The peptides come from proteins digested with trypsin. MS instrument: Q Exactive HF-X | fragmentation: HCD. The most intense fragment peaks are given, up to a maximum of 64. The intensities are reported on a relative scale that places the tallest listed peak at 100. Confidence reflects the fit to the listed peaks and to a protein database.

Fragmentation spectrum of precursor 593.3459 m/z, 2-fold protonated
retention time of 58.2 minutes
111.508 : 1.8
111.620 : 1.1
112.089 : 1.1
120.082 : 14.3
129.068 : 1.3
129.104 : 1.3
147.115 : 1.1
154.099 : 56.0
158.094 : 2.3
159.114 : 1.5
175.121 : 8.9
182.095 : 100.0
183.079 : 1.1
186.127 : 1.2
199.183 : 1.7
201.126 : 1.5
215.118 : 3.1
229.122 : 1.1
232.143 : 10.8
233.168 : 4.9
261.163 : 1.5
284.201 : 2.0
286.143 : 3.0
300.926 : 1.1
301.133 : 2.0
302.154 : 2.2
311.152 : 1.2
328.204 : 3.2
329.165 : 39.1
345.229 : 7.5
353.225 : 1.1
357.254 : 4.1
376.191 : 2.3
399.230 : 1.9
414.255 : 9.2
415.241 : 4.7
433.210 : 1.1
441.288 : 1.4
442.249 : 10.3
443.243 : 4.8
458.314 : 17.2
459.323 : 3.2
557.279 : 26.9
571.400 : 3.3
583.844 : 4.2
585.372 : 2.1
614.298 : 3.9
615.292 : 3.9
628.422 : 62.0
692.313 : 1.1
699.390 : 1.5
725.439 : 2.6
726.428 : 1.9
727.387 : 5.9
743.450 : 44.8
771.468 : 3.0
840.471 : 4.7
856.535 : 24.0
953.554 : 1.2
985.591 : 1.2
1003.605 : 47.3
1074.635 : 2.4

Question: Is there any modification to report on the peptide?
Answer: Yes. To be listed: cyclisation to pyroglutamate on the N-terminus.

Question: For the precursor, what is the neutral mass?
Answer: 1184.677 Da. Working: subtract the proton mass 1.00728 from the m/z, then multiply by 2.

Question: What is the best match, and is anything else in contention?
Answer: (pyro)-QAFIDGILLGR (confidence 0.99)

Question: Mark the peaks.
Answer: 112.09 (imm R-NH3), 120.08 (imm F), 158.09 (y1-NH3), 175.12 (y1), 183.08 (b2), 201.13 (ID-CO internal), 215.12 (y2-NH3), 229.12 (ID internal), 232.14 (y2), 233.17 (FI-CO internal), 261.16 (FI internal), 284.20 (GIL internal), 286.14 (IDG internal), 302.15 (a3), 328.20 (y3-NH3), 345.23 (y3), 376.19 (FID internal), 399.23 (IDGI internal), 433.21 (FIDG internal), 441.29 (y4-NH3), 458.31 (y4), 571.40 (y5), 628.42 (y6), 725.44 (y7-H2O), 726.43 (y7-NH3), 743.45 (y7), 856.54 (y8), 985.59 (y9-H2O), 1003.61 (y9), 1074.64 (y10)